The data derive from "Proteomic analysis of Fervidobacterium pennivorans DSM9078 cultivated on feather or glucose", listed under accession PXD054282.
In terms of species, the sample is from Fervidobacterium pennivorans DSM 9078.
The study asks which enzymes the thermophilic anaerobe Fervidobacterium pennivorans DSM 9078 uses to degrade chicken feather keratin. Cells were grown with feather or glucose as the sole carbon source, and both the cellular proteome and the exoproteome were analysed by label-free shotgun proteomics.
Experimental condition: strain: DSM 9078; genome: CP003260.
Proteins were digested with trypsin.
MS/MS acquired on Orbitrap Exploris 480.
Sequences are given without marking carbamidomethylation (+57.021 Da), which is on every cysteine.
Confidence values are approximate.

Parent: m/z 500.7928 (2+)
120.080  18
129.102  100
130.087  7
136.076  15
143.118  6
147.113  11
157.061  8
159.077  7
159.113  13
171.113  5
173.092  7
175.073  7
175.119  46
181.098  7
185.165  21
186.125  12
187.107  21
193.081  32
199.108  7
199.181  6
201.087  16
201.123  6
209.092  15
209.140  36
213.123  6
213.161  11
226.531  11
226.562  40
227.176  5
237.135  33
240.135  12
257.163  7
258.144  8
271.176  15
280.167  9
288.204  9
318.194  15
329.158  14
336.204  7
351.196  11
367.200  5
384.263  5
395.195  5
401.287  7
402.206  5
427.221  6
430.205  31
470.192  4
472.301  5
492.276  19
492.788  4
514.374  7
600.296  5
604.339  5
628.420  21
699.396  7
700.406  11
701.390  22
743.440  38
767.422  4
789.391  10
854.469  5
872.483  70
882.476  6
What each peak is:
- 175.12: y1
- 288.20: y2
- 401.29: y3
- 514.37: y4
- 628.42: y5
- 743.44: y6
- 872.48: y7
- 258.14: b2
- 600.30: b5
- 271.18: y2-NH3
- 384.26: y3-NH3
- 854.47: y7-H2O
- 240.14: b2-H2O
- 470.19: b4-NH3
- 492.28: precursor-NH3^2
Assignment: KEDNILLR [very high, 99%]
Modified residues: none
Molecular formula: C43H77N13O14
Monoisotopic mass: 999.5713 Da
Precursor error: -0.2 ppm
Intensity explained: 29%
Cleavages seen: 7 of 7
From protein: Iron only hydrogenase large subunit (Ferpe_0857, H9UBS8)
Taxon: Fervidobacterium pennivorans
Measured neutral mass: 999.571 Da
Stretches of unproven order: none